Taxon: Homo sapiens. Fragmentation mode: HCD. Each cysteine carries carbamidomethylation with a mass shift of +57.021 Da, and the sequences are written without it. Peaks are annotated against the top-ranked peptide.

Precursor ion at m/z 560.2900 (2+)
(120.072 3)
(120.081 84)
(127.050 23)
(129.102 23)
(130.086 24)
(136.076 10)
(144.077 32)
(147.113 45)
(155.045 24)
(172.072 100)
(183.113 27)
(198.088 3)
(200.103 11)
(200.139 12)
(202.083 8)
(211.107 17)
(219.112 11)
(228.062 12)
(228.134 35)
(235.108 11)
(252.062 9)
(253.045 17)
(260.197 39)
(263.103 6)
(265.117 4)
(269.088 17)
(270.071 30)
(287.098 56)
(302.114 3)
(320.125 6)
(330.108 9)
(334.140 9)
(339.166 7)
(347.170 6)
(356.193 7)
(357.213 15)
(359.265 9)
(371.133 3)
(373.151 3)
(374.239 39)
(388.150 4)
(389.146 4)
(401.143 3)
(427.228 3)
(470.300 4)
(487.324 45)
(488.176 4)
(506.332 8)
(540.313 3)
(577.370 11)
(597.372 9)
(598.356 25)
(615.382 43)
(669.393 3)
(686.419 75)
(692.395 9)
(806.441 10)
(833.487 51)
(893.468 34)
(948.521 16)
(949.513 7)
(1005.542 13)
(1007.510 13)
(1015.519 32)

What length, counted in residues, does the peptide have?
A total of 10 residues.

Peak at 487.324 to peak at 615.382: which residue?
The observed gap, 128.058, agrees with the residue mass of glutamine (Q), 128.059.

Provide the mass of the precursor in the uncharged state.
Neutral mass = 2 × (m/z − 1.00728) = 1118.565 Da.

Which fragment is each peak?
147.113	y1
260.197	y2
374.239	y3
487.324	y4
615.382	y5
686.419	y6
833.487	y7
948.521	y8
1005.542	y9
172.072	b2
287.098	b3
129.102	y1-H2O
130.086	y1-NH3
357.213	y3-NH3
470.300	y4-NH3
598.356	y5-NH3
669.393	y6-NH3
155.045	b2-NH3
269.088	b3-H2O
270.071	b3-NH3
488.176	b5-NH3
144.077	a2
200.103	internal-AQ
219.112	internal-FA
235.108	internal-DF-CO
263.103	internal-DF
320.125	internal-GDF
334.140	internal-DFA
347.170	internal-FAQ
356.193	internal-QLN
427.228	internal-AQLN
120.081	immonium F

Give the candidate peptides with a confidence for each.
NGDFAQLNLK
Match confidence: fairly high, 90%
Competing matches: none
Probable co-eluting peptide: LNSNDAFVLK/2 at m/z 560.80, with b2 228.134, y3 359.265, y4 506.332, y5 577.370, y6 692.395, y7 806.441, y8 893.468, y9 1007.510